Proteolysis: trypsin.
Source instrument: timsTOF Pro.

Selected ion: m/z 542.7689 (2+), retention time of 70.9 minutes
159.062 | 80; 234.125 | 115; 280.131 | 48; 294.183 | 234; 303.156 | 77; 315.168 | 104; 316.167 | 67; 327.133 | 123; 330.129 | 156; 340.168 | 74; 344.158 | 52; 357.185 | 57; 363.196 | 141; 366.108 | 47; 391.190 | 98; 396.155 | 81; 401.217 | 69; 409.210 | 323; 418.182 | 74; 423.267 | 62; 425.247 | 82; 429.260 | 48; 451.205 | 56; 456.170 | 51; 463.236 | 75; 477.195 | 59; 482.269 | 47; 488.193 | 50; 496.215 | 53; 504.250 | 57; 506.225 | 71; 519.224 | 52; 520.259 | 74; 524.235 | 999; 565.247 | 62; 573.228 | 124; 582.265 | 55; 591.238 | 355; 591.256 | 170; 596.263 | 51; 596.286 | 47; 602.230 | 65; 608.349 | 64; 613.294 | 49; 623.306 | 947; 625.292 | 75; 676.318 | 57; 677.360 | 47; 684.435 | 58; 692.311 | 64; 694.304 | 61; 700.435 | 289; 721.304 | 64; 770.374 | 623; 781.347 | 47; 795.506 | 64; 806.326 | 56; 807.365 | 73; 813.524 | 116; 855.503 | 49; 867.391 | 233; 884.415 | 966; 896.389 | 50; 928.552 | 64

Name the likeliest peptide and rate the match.
SINFVDDFK, very strong, 99%

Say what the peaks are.
| m/z | ion |
|---|---|
| 294.183 | y2 |
| 315.168 | b3 |
| 330.129 | int VDD |
| 409.210 | y3 |
| 506.225 | y4-H2O |
| 524.235 | y4 |
| 623.306 | y5 |
| 770.374 | y6 |
| 867.391 | y7-NH3 |
| 884.415 | y7 |

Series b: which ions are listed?
b3.

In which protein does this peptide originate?
ERO1-like protein 2 (ero12, Q9Y7P1), residues 450 to 458.